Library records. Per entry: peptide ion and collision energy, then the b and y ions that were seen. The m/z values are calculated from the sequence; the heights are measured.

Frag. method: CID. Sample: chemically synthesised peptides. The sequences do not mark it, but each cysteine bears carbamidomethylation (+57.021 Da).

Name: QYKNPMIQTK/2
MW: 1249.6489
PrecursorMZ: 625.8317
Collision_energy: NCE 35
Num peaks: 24
248.1605 49 y2
292.1292 9 b2
316.1635 6 b5++
359.2018 47 y6++
376.2191 54 y3
416.2233 14 y7++
420.2242 9 b3
438.2258 10 b7++
480.2708 23 y8++
489.3031 100 y4
502.2551 38 b8++
534.2671 13 b4
552.7789 44 b9++
561.8024 44 y9++
620.3436 1 y5
631.3198 1 b5
717.3964 39 y6
762.3604 16 b6
831.4393 37 y7
875.4444 44 b7
959.5342 10 y8
1003.5030 49 b8
1104.5507 44 b9
1122.5975 27 y9

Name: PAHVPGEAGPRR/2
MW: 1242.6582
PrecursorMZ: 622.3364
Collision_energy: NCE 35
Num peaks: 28
175.1190 3 y1
280.1530 1 b6++
306.1561 38 b3
331.2201 2 y2
343.1906 1 y6++
380.1928 1 b8++
405.2245 48 b4
420.2278 13 y8++
428.2728 1 y3
457.2299 1 b10++
469.7620 9 y9++
485.2943 4 y4
502.2773 3 b5
535.2805 4 b11++
538.2914 37 y10++
556.3314 47 y5
559.2987 3 b6
573.8100 21 y11++
685.3740 2 y6
688.3413 33 b7
742.3954 4 y7
759.3784 5 b8
816.3999 3 b9
839.4482 100 y8
913.4526 1 b10
938.5167 9 y9
1069.5537 30 b11
1075.5756 1 y10

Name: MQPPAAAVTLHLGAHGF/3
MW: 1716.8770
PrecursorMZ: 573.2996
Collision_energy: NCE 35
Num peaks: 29
216.1055 1 y4++
223.1077 1 y2
260.1064 9 b2
301.1583 1 y6++
357.1591 1 b3
360.1666 1 y3
369.6877 1 y7++
426.2298 1 y8++
431.2037 1 y4
476.7536 1 y9++
525.2490 1 b5
526.2878 1 y10++
559.2948 1 b11++
561.8063 2 y11++
597.3250 1 y12++
601.3093 1 y6
615.8368 1 b12++
632.8435 1 y13++
667.3232 1 b7
681.3699 2 y14++
729.8962 100 y15++
738.3682 1 y7
766.3916 1 b8
793.9255 1 y16++
851.4523 1 y8
867.4393 1 b9
952.4999 1 y9
1051.5684 1 y10
1122.6055 1 y11

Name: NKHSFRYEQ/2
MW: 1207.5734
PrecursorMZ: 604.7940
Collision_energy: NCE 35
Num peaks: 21
234.1217 1 b4++
243.1452 12 b2
276.1190 3 y2
298.1454 1 y4++
380.2041 4 b3
415.1956 2 y6++
439.1823 3 y3
467.2361 14 b4
467.2381 14 b7++
483.7250 32 y7++
531.7594 59 b8++
547.7725 37 y8++
595.2834 100 y4
614.3045 4 b5
742.3519 24 y5
770.4056 3 b6
829.3839 30 y6
933.4689 8 b7
966.4428 47 y7
1062.5116 33 b8
1094.5377 3 y8

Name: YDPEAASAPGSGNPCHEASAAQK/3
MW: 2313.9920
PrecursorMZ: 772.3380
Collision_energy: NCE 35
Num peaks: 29
275.1714 1 y2
279.0975 4 b2
346.2085 8 y3
376.1503 3 b3
417.2456 3 y4
421.2118 1 y8++
504.2776 1 y5
505.1929 3 b4
549.7535 9 y10++
576.2300 29 b5
606.7750 2 y11++
647.2672 36 b6
678.8017 4 y13++
707.3124 5 y14++
734.2991 15 b7
755.8388 100 y15++
805.3363 45 b8
806.3282 15 b16++
834.8734 66 y17++
841.4163 2 y8
870.8495 86 b17++
906.3681 48 b18++
949.8842 1 b19++
959.4105 2 b10
985.4027 3 b20++
1020.9213 2 b21++
1046.4425 3 b11
1084.9506 1 b22++
1269.5641 2 y12

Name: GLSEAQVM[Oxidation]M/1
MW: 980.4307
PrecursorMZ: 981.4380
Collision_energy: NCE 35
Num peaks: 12
297.0937 4 y2
387.1874 2 b4
396.1621 11 y3
458.2245 7 b5
524.2207 14 y4
586.2831 20 b6
595.2578 17 y5
685.3515 100 b7
724.3004 7 y6
811.3325 19 y7
832.3869 60 b8
924.4165 1 y8

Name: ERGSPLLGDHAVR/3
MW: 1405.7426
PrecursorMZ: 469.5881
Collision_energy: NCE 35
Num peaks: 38
172.0899 1 b3++
173.1159 1 y3++
175.1190 7 y1
215.6059 1 b4++
241.6453 45 y4++
264.1323 19 b5++
274.1874 9 y2
286.1510 5 b2
299.1588 10 y5++
320.6743 7 b6++
327.6695 34 y6++
343.1725 1 b3
345.2245 32 y3
377.2163 11 b7++
384.2116 45 y7++
405.7271 4 b8++
430.2045 12 b4
440.7536 1 y8++
482.2834 37 y4
489.2800 6 y9++
527.2573 1 b5
531.7700 18 b10++
532.7960 1 y10++
561.3067 4 y11++
567.2885 13 b11++
597.3104 20 y5
616.8228 11 b12++
639.3573 1 y12++
640.3413 98 b6
654.3318 100 y6
753.4254 17 b7
767.4158 25 y7
810.4468 4 b8
880.4999 1 y8
925.4738 16 b9
977.5527 1 y9
1064.5847 1 y10
1133.5698 1 b11

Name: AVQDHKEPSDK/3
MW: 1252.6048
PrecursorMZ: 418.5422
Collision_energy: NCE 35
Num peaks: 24
147.1128 7 y1
171.1128 24 b2
175.0895 3 y3++
262.1397 2 y2
276.1323 2 b5++
288.1372 3 y5++
299.1714 7 b3
340.1797 6 b6++
349.1718 3 y3
352.1847 13 y6++
404.7010 23 b7++
414.1983 3 b4
446.2245 38 y4
478.2276 25 y8++
542.2569 100 y9++
551.2573 7 b5
554.2569 39 b10++
575.2672 5 y5
591.7911 22 y10++
679.3522 5 b6
703.3621 2 y6
808.3948 3 b7
840.4210 2 y7
905.4476 1 b8

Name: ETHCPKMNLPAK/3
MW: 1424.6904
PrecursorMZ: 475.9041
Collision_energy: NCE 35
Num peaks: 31
147.1128 13 y1
158.1050 1 y3++
184.5819 1 b3++
218.1499 4 y2
231.0975 3 b2
264.5972 1 b4++
271.6685 1 y5++
315.2027 10 y3
337.1887 11 y6++
368.1565 15 b3
377.1711 5 b6++
401.2362 6 y7++
428.2867 8 y4
442.6913 8 b7++
449.7626 100 y8++
499.7128 3 b8++
528.1871 3 b4
529.7779 85 y9++
542.3297 12 y5
556.2548 6 b9++
598.3074 37 y10++
604.7812 4 b10++
640.2997 35 b11++
648.8312 17 y11++
673.3702 17 y6
753.3348 11 b6
801.4651 1 y7
884.3753 1 b7
898.5179 2 y8
998.4183 1 b8
1111.5023 1 b9

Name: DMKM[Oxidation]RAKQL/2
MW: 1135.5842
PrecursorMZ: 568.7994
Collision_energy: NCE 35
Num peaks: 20
230.1499 1 y4++
260.1605 6 y2
261.6062 1 b4++
339.6567 1 b5++
375.1697 2 b3
375.1753 2 b6++
381.7182 2 y6++
388.2554 2 y3
439.2228 11 b7++
445.7657 27 y7++
459.2926 3 y4
503.2520 52 b8++
511.2859 100 y8++
522.2051 4 b4
615.3937 5 y5
678.3062 3 b5
749.3433 4 b6
762.4291 18 y6
877.4382 26 b7
890.5240 3 y7

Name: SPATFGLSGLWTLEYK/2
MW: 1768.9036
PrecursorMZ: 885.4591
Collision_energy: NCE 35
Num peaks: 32
256.1292 1 b3
310.1761 6 y2
357.1768 3 b4
439.2187 5 y3
504.2453 6 b5
505.2713 2 y8++
552.3028 8 y4
561.2667 5 b6
605.3293 1 y10++
653.3505 14 y5
674.3508 12 b7
707.3743 6 y12++
757.8981 3 y13++
761.3828 32 b8
793.4167 7 y14++
818.4043 13 b9
839.4298 26 y6
841.9431 13 y15++
931.4883 7 b10
952.5139 6 y7
1009.5353 100 y8
1096.5674 64 y9
1117.5676 7 b11
1209.6514 14 y10
1218.6154 4 b12
1266.6729 48 y11
1331.6995 9 b13
1413.7413 22 y12
1460.7421 11 b14
1514.7889 8 y13
1585.8260 3 y14
1623.8053 3 b15

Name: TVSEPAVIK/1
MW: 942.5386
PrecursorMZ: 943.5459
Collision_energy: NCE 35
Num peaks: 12
288.1554 1 b3
359.2653 5 y3
417.1980 2 b4
430.3024 2 y4
514.2507 1 b5
527.3552 100 y5
585.2878 7 b6
656.3978 9 y6
684.3563 17 b7
743.4298 36 y7
797.4404 8 b8
842.4982 1 y8

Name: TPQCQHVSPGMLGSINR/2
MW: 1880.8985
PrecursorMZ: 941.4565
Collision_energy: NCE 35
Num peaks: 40
289.1619 1 y2
327.1663 1 b3
402.2459 1 y3
424.2263 1 y8++
487.1969 1 b4
489.2780 2 y4
516.2687 1 y10++
518.2375 1 b9++
546.2994 7 y5
612.2684 2 b11++
615.2555 4 b5
634.3324 2 y12++
659.3835 8 y6
697.3212 1 b13++
698.3617 1 y13++
752.3145 11 b6
778.3770 23 y14++
790.4240 3 y7
797.3793 1 b15++
842.4063 16 y15++
847.4454 7 y8
851.3829 41 b7
854.4007 1 b16++
890.9327 13 y16++
938.4149 1 b8
944.4982 10 y9
1031.5303 100 y10
1035.4677 1 b9
1092.4891 1 b10
1130.5986 27 y11
1223.5295 5 b11
1267.6576 23 y12
1336.6136 6 b12
1393.6351 1 b13
1395.7162 6 y13
1480.6671 1 b14
1555.7468 11 y14
1593.7512 2 b15
1683.8054 1 y15
1707.7942 2 b16

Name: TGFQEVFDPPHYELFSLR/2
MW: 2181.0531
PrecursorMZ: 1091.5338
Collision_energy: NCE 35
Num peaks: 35
375.2350 1 y3
434.2034 1 b4
522.3035 1 y4
563.2460 2 b5
581.3062 1 y9++
628.2908 1 b11++
629.8326 2 y10++
635.3875 3 y5
662.3144 8 b6
687.3461 1 y11++
709.8224 1 b12++
760.8802 1 y12++
764.4301 3 y6
774.3437 1 b13++
809.3828 4 b7
810.4145 1 y13++
924.4098 24 b8
927.4935 4 y7
947.9360 2 b16++
1004.4780 1 b17++
1012.4993 1 y16++
1041.0100 1 y17++
1064.5524 2 y8
1118.5153 1 b10
1161.6051 5 y9
1255.5742 3 b11
1258.6578 100 y10
1373.6848 11 y11
1418.6376 2 b12
1520.7533 7 y12
1547.6802 1 b13
1619.8217 3 y13
1660.7642 1 b14
1748.8643 1 y14
1807.8326 1 b15